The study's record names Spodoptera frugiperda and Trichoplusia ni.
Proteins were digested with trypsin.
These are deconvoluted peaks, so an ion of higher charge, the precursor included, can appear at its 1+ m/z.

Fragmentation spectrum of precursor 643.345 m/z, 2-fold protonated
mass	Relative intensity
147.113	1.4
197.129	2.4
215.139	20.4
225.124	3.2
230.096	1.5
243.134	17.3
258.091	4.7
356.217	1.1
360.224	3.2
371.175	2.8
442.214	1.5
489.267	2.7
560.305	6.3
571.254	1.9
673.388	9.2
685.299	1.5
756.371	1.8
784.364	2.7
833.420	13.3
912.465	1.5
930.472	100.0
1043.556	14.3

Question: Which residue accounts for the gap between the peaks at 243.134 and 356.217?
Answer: Between the peaks lies a gap of 113.083, matching leucine or isoleucine (L/I), for which the residue mass is 113.084.

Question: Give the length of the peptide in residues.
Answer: 12 residues in total.

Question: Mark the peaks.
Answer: {"147.113": "y1+", "215.139": "a2+", "225.124": "b2-H2O+", "230.096": "internal PC[+57.0215]-CO", "243.134": "b2+", "258.091": "internal PC[+57.0215]", "356.217": "b3+", "360.224": "y4+", "371.175": "internal LPC[+57.0215]", "442.214": "internal PC[+57.0215]LA", "489.267": "y5+", "560.305": "y6+", "571.254": "internal PC[+57.0215]LAE", "673.388": "y7+", "833.420": "y8+", "912.465": "y9-H2O+", "930.472": "y9+", "1043.556": "y10+"}

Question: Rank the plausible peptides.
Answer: EILPC[+57.0215]LAEGGVK 0.99

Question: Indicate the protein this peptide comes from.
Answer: Heterogeneous nuclear ribonucleoprotein K isoform X1 (LOC113503775, A0A7E5WLP0, Trichoplusia ni), residues 82 to 93.